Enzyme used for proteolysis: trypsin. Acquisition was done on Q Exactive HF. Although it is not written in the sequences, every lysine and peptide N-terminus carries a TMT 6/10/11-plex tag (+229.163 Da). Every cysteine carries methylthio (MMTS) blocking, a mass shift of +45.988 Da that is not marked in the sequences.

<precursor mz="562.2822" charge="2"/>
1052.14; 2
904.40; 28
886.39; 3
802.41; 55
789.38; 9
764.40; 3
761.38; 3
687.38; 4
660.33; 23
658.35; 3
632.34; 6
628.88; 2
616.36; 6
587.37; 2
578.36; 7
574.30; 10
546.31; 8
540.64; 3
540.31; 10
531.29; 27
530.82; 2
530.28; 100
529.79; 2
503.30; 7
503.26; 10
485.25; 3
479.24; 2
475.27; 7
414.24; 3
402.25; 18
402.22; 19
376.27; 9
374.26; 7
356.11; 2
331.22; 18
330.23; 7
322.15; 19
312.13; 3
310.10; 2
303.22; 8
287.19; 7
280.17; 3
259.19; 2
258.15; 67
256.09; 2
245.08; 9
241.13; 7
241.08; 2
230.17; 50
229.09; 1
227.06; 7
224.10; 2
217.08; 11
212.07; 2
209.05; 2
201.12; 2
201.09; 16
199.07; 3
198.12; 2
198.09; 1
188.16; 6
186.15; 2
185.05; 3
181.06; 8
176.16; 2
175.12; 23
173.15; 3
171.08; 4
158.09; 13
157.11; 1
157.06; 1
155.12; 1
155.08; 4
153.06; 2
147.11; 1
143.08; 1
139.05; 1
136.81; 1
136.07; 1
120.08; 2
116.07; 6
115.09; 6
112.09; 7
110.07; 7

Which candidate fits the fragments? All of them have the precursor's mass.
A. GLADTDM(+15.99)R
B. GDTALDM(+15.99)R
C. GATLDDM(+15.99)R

B

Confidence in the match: almost certain
Ions assigned:
112.09	imm(R-NH3)
157.11	y1-H2O
158.09	y1-NH3
175.12	y1
230.17	cleaved tag
258.15	y2-CH4SO
259.19	a1
287.19	b1
322.15	y2
402.22	b2
475.27	a3
485.25	b3-H2O
503.26	b3
530.28	parent-CH4SO^2
546.31	a4
574.30	b4
658.35	y6-CH4SO
687.38	b5
802.41	b6